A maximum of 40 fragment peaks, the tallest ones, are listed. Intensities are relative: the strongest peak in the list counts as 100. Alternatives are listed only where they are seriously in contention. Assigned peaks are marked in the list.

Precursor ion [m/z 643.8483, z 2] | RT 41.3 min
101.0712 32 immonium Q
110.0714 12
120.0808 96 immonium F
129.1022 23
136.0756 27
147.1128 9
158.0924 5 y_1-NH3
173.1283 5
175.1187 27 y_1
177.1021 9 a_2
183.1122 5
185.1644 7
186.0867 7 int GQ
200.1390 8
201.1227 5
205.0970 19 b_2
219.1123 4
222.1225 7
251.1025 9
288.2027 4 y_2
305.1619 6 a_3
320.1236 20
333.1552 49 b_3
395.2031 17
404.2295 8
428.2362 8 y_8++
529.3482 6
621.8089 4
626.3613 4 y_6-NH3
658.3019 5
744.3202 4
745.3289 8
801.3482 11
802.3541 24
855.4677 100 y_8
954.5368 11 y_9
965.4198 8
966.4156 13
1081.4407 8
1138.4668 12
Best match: FGQVPDQLGGLR
ID confidence: 90%
Next best: -
Molecular formula: C57H91N17O17 | Precursor error: +3.2 ppm | Share of listed intensity explained: 58% | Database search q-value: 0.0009 | Source protein: Guanine nucleotide-exchange factor SEC12 (Preb, Q9WUQ2) | Position in protein: 252-263 | Organism: Mus musculus | Observed mass: 1285.682 Da | Residues whose order the peaks leave open: F1-G2, P5-G10

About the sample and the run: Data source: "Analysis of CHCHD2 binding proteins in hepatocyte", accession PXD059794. Organism: Mus musculus. The study seeks proteins that bind CHCHD2 in liver cells. Human CHCHD2 was overexpressed in primary mouse hepatocytes by adenovirus, and lysates were immunoprecipitated with an anti-CHCHD2 antibody or with rabbit IgG as a control. Bound proteins were identified by proteomics. The digesting enzyme was trypsin. Instrument for these spectra: Q Exactive HF.